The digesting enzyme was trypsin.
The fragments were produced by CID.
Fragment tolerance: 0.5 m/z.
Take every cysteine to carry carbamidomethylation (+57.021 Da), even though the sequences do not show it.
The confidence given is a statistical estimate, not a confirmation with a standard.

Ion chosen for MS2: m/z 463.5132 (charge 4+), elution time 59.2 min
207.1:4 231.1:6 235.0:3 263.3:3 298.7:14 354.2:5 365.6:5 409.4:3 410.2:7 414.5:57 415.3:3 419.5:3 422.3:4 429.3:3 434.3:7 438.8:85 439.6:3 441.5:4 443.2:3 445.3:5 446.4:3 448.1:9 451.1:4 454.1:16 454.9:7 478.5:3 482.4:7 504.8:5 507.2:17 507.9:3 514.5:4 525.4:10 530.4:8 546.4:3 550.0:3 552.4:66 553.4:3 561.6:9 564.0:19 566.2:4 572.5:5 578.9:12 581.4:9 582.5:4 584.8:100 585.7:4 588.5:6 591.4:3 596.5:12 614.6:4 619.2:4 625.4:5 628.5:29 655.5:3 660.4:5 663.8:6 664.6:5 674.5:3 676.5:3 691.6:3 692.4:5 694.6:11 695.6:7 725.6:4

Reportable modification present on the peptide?
Reportable modification: yes; a heavy SILAC label on R4, a heavy SILAC label on K15 and a heavy SILAC label on K16.

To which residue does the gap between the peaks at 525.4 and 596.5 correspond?
For a gap of 71.1, the match is alanine (A), with residue mass 71.0.

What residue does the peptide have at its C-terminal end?
Lysine, written K.

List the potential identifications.
VPHR(+10.01)DDLIGLEAAYK(+8.01)K(+8.01)
Estimated probability: 0.99

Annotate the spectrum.
298.7 y5^2; 448.1 y8^2; 525.4 y4; 552.4 y14^3 or y10-H2O^2; 561.6 y10^2; 564.0 b10^2; 584.8 y15^3; 596.5 y5; 628.5 b11^2; 725.6 y6